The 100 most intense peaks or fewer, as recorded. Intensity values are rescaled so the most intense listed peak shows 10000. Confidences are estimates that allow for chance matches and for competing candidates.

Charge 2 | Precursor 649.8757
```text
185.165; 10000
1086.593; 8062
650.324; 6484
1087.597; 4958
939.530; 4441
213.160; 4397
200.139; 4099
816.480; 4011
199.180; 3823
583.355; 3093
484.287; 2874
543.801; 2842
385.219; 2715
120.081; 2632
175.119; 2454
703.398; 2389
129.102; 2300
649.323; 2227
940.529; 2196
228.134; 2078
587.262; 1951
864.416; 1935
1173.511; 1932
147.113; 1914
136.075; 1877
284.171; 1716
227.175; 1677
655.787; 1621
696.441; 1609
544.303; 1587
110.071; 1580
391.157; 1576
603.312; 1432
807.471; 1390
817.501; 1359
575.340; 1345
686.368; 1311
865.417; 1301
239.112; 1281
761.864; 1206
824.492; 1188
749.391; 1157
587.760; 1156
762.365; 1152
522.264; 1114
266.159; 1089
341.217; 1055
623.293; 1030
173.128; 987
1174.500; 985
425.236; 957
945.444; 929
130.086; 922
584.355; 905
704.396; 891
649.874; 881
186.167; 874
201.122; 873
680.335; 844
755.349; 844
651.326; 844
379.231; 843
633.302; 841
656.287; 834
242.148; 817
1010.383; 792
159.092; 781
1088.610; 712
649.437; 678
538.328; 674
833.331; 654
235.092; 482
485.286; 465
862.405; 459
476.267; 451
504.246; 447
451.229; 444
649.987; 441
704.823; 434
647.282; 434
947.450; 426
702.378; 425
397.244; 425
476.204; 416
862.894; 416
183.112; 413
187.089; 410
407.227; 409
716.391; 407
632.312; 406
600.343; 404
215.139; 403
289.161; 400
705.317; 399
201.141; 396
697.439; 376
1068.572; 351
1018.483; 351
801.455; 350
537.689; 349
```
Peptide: VIFDQLVVTHK 99%
Modified residues: none | Molecular formula: C61H99N15O16 | Calculated mass: 1297.7394 Da | Share of listed intensity explained: 52% | Bond coverage: 10 of 10 | Observed mass: 1297.737 Da
Identified fragments: 110.071 = imm. H | 120.081 = imm. F | 129.102 = y(1)-H2O | 130.086 = y(1)-NH3 | 147.113 = y(1) | 173.128 = int VT-CO | 183.112 = int VT-H2O | 185.165 = a(2) | 186.167 = a(2) isotope | 201.122 = int VT | 213.160 = b(2) | 239.112 = int TH | 242.148 = int QL | 266.159 = y(2)-H2O | 284.171 = y(2) | 341.217 = int QLV | 385.219 = y(3) | 391.157 = int FDQ | 484.287 = y(4) | 485.286 = y(4) isotope | 504.246 = int IFDQ | 543.801 = y(9)++ | 544.303 = y(9)++ isotope | 583.355 = y(5) | 584.355 = y(5) isotope | 600.343 = y(10)++ | 603.312 = b(5) | 649.874 = prec++ | 696.441 = y(6) | 697.439 = y(6) isotope | 716.391 = b(6) | 807.471 = y(7)-NH3 | 824.492 = y(7) | 939.530 = y(8) | 940.529 = y(8) isotope | 1068.572 = y(9)-H2O | 1086.593 = y(9) | 1087.597 = y(9) isotope | 1088.610 = y(9) 2nd isotope

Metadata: Sample species: Homo sapiens. Peptides were generated by digestion with trypsin. Spectra were acquired by HCD fragmentation.